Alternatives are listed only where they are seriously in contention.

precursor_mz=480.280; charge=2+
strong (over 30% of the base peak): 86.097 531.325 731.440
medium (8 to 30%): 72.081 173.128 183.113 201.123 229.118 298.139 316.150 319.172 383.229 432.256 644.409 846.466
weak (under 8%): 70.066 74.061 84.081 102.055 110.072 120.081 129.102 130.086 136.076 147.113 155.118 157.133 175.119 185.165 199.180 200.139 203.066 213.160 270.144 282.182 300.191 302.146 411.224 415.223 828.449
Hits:
- LDSIVLGSR: 99%
Molecular formula: C41H74N12O14; Calculated monoisotopic mass: 958.5447 Da; Matched intensity: 79%; Bonds covered: 7 of 8; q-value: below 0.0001; Stretches of unproven order: G7-S8
Peak annotations:
72.08: Imm-V
86.10: Imm-L/I
175.12: y1
185.17: int. IV-CO
201.12: a2
203.07: int. DS
213.16: int. IV
229.12: b2
282.18: int. SIV-H2O
298.14: b3-H2O
300.19: int. SIV
302.15: y3-NH3
316.15: b3
319.17: y3
411.22: b4-H2O
432.26: y4
531.33: y5
644.41: y6
731.44: y7
828.45: y8-H2O
846.47: y8

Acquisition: Sample origin: Arabidopsis thaliana. Sample details: material: seedlings; time: 8 days growth, 6 h biotin labelling; medium: liquid medium; extract: streptavidin-purified biotinylated proteins, on-bead trypsin digest. Proteolysis was carried out with trypsin. Instrument of acquisition: Q Exactive Plus.